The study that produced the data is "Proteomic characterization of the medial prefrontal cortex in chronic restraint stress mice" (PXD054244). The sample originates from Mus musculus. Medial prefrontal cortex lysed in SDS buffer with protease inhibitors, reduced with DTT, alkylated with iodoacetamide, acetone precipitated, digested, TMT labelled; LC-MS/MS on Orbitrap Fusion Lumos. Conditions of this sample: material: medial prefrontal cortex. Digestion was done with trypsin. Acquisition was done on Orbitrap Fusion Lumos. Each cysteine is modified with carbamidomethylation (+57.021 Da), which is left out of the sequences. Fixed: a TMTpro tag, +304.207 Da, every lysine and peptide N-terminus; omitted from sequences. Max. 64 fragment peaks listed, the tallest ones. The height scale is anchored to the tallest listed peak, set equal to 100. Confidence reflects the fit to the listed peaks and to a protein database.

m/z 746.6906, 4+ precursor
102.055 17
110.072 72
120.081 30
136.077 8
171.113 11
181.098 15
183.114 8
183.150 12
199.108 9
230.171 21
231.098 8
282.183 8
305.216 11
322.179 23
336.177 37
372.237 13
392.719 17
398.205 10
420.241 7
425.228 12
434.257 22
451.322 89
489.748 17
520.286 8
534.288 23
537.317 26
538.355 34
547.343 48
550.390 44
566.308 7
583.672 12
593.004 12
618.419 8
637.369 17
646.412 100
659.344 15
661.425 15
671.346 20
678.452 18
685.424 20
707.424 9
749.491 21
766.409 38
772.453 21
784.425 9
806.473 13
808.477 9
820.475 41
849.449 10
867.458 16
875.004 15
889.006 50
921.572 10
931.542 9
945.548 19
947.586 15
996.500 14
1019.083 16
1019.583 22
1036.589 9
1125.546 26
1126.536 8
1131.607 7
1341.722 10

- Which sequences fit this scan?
  ELVPIAAQLDREHLFPTAQVK
Match confidence: secure, 99%
Close rivals: none

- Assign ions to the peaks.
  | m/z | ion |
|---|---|
| 102.055 | imm E |
| 110.072 | imm H |
| 120.081 | imm F |
| 171.113 | int. PT-CO |
| 181.098 | int. PT-H2O |
| 199.108 | int. PT |
| 282.183 | int. PIA |
| 305.216 | intact tag |
| 398.205 | int. PTAQ |
| 434.257 | b1 |
| 451.322 | y1 |
| 547.343 | b2 |
| 550.390 | y2 |
| 593.004 | b13+++ |
| 618.419 | a3 |
| 646.412 | b3 |
| 661.425 | y3-NH3 |
| 678.452 | y3 |
| 749.491 | y4 |
| 806.473 | y11-H2O++ |
| 820.475 | b12++ |
| 889.006 | b13++ |
| 945.548 | b14++ |
| 947.586 | y6 |
| 1019.083 | b15++ |
| 1019.583 | b15++ M+1 |
Looks chimeric with: DNHLLGTFDLTGIPPAPR, 3+, precursor 746.75. Ions: b2 534.288, y5 537.317, b3 671.346, y7 707.424, b4 784.425, y10 1036.589, y13 1341.722